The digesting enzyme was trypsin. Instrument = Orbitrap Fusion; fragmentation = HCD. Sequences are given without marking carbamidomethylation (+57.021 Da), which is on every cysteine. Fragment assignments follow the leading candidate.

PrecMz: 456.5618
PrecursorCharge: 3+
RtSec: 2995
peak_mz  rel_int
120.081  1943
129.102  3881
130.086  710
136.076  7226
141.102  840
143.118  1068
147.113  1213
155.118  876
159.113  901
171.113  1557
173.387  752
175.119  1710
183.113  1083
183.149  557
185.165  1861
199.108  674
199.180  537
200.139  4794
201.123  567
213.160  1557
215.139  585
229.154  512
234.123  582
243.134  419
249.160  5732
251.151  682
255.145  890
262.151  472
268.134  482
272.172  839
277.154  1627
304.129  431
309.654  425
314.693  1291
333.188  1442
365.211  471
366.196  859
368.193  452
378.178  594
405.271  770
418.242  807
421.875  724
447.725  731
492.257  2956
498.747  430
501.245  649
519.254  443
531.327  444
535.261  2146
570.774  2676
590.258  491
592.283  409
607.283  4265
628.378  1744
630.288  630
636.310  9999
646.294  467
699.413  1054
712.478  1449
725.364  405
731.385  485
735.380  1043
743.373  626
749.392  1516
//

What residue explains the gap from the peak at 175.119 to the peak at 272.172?
The gap comes to 97.053. The residue that fits is proline (P), residue mass 97.053.

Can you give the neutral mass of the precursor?
(m/z − 1.00728) × 3 = 1366.664 Da.

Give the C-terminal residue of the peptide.
That is arginine (R).

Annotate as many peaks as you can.
* 175.119 = y1 +R
* 272.172 = y2 +P
* 492.257 = y4 +GY
* 607.283 = y5 +N[Deamidated]
* 735.380 = y6 +K
* 368.193 = y6^2
* 498.747 = y8^2 +NF
* 570.774 = y10^2 +GS
* 255.145 = y2-NH3
* 590.258 = y5-NH3
* 200.139 = a2
* 120.081 = imm. F
* 136.076 = imm. Y

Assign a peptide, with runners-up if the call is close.
NIGSNFKN[Deamidated]GYPR
Certainty: 99%

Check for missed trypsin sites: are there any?
Count: 1. Location: after K7.

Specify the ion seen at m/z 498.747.
m/z 498.747 = y8^2; the last 8 residues (NFKNGYPR), charge 2+.